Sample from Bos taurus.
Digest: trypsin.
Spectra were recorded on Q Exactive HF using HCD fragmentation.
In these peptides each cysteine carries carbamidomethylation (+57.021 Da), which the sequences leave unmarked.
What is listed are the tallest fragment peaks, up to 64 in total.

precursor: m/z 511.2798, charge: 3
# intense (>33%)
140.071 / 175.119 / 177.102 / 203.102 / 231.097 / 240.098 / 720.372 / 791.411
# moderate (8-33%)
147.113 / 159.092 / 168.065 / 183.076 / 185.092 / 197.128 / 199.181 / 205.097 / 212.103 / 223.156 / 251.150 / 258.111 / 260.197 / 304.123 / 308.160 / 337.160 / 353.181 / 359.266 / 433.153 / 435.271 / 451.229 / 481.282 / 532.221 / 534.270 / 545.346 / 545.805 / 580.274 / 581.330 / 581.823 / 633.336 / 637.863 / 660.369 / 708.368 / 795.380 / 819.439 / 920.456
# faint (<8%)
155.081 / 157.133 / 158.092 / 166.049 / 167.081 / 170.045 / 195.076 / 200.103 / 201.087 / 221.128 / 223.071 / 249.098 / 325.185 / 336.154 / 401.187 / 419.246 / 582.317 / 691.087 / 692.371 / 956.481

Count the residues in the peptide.
Residue count: 12.

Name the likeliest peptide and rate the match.
#1 EQLAELRQEFLR (prob. 99%)

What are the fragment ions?
175.12,y1
435.27,y3
692.37,y5
481.28,y7++
545.81,y8++
637.86,y10++
258.11,b2
158.09,y1-NH3
240.10,b2-H2O
353.18,b3-H2O
Further peaks fit a co-eluting peptide: GFVSVDMIR/2 at m/z 512.27, with b2 205.10, y3 419.25, y4 534.27, y5 633.34, y6 720.37, y7 819.44